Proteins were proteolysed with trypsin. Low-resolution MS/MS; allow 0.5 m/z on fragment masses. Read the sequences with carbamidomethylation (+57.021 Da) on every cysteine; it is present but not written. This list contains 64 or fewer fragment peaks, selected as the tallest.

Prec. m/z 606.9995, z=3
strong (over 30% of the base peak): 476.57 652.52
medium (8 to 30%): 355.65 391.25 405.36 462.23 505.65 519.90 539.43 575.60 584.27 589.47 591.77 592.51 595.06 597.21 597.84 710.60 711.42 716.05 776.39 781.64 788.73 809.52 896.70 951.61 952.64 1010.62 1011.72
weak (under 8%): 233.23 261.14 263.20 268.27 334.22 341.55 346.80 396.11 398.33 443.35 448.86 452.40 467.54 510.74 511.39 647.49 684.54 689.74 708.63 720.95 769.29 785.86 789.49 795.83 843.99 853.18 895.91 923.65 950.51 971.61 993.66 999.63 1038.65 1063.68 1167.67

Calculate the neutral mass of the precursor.
1817.977 Da, i.e. (m/z − 1.00728) × 3.

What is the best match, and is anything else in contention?
FIHQSPVNDELSALIK[+8.0142]
Confidence in the match: 0.99
Other candidates: -

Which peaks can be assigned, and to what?
a2 = 233.23; b2 = 261.14; y2 = 268.27; b6²⁺ = 355.65; y7²⁺ = 391.25; b3 = 398.33; b7²⁺ = 405.36; y8²⁺ = 448.86; y4 = 452.40; b8²⁺ = 462.23; y9²⁺ = 505.65; b9²⁺ = 519.90; y5 = 539.43; b10²⁺ = 584.27; y11-H2O²⁺ = 595.06; y12²⁺ = 647.49; y6 = 652.52; b12²⁺ = 684.54; b14²⁺ = 776.39; y7 = 781.64; b7 = 809.52; y8 = 896.70; b8 = 923.65; y9 = 1010.62; y9 isotope = 1011.72; b9 = 1038.65; b10 = 1167.67

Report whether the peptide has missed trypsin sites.
Zero.

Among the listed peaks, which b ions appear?
b2, b3, b6, b7, b8, b9, b10, b12 and b14.